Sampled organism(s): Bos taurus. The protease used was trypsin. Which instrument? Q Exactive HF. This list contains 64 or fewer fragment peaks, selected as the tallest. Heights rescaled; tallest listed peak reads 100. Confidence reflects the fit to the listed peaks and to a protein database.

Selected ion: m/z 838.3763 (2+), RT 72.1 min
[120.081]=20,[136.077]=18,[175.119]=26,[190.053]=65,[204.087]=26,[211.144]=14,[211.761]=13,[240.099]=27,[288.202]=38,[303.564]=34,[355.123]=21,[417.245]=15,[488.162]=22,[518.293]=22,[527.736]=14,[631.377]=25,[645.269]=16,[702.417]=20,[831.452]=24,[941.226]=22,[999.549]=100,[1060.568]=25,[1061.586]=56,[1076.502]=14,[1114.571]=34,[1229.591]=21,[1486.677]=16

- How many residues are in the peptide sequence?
  Number of residues: 14.

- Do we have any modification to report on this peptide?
  Yes, the peptide carries acetylation on the N-terminus and oxidation on M1.

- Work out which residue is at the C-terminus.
  R = arginine.

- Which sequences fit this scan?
  1. [Acetyl]-M[Oxidation]EQDDPAEALTELR [very high]

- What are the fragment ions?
  y1+ 175.12
b1+ 190.05
y2+ 288.20
y3+ 417.25
internal-EQDD 488.16
y4+ 518.29
y5+ 631.38
y6+ 702.42
y7+ 831.45
y9+ 999.55
y10+ 1114.57
y11+ 1229.59